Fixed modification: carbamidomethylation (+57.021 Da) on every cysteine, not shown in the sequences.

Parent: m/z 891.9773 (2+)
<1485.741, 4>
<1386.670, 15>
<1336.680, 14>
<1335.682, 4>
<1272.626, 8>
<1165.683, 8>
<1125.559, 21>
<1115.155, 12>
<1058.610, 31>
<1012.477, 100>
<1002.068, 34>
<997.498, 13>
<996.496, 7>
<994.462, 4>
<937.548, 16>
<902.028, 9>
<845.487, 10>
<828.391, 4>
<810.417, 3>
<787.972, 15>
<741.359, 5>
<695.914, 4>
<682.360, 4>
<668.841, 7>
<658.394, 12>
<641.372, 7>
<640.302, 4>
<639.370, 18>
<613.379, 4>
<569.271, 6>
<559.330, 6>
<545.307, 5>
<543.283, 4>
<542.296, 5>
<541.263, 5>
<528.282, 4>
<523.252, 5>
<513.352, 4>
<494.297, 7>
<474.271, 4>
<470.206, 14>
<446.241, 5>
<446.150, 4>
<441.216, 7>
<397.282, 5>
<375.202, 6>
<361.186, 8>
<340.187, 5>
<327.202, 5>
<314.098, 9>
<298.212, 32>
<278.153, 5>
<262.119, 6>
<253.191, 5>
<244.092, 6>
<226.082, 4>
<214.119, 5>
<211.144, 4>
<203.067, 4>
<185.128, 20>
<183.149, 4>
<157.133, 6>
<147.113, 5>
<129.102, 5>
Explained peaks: 147.113 y1 +K, 470.206 y3 +CY, 741.359 y6 +TGI, 828.391 y7 +S, 1012.477 y9 +PS, 1125.559 y10 +I, 1272.626 y11 +F, 1386.670 y12 +N, 1485.741 y13 +V, 185.128 b2 +AL, 298.212 b3 +L, 397.282 b4 +V, 658.394 b6 +NF, 129.102 y1-H2O, 994.462 y9-H2O, 494.297 b5-NH3, 937.548 b9-H2O, 157.133 a2, 183.149 IP-CO internal, 211.144 IP internal, 214.119 VN internal, 262.119 NF internal, 327.202 LVN internal, 361.186 VNF internal, 375.202 NFI internal, 474.271 LVNF internal
Candidate: ALLVNFIPSSTGICYK, probability 99%
Modified residues: only the fixed ones | Molecular formula: C82H131N19O23S | Calculated monoisotopic mass: 1781.9386 Da | Matched intensity: 52% | Taxon: Psylliodes chrysocephalus | Neutral mass: 1781.940 Da | Order not shown by the fragments: A1-L2, P8-S9, T11-I13, C14-Y15

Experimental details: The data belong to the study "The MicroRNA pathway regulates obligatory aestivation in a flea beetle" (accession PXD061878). Organism(s): Psylliodes chrysocephalus. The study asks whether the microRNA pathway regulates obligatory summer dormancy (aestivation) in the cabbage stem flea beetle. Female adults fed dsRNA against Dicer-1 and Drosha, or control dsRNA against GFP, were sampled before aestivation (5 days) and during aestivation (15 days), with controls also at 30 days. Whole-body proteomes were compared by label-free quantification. Sample conditions: material: whole body, adult females (pool of 4). Digestion was done with trypsin. Spectra were recorded on Q Exactive using HCD fragmentation.